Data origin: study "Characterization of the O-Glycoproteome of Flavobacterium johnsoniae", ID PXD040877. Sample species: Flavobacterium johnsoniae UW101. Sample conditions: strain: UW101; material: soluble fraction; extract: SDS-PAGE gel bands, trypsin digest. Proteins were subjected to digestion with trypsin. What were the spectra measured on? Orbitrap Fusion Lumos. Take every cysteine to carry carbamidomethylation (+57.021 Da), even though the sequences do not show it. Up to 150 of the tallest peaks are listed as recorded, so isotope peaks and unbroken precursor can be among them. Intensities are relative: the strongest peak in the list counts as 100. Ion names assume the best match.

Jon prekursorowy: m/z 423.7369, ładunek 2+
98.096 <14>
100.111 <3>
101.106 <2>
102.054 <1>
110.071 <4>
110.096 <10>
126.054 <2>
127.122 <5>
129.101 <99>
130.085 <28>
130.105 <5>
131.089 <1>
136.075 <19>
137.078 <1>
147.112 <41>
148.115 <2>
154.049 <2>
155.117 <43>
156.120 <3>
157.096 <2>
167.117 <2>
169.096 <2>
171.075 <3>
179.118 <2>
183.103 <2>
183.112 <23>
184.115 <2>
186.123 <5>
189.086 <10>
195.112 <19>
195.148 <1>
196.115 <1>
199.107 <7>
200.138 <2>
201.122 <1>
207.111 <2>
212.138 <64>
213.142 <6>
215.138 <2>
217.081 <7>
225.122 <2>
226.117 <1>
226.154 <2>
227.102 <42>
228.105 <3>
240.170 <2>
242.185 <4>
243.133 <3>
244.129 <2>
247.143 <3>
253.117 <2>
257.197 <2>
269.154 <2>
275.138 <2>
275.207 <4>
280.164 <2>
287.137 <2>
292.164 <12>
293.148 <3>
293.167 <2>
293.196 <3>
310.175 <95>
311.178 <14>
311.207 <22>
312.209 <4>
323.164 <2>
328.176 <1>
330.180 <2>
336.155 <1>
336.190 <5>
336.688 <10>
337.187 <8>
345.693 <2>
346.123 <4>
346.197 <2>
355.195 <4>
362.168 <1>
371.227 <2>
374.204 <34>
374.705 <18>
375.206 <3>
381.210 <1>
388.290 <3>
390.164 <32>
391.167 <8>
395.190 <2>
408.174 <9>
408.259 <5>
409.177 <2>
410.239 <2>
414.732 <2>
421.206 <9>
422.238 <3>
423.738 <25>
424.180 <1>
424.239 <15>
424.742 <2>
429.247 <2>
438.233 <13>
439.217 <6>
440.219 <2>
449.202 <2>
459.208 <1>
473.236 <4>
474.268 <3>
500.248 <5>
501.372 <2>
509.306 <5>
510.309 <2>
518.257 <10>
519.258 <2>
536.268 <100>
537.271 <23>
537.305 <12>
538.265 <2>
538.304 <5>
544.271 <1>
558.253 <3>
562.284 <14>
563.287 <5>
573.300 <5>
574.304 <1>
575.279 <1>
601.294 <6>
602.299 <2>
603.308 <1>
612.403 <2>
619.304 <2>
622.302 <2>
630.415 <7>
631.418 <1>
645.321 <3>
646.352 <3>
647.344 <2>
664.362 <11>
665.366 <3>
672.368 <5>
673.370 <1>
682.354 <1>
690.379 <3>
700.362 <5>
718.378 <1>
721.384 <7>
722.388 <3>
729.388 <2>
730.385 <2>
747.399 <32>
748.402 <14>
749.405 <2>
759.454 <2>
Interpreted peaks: no ion series assigned
Candidates, best first: unassigned
Neutral mass: 845.459 Da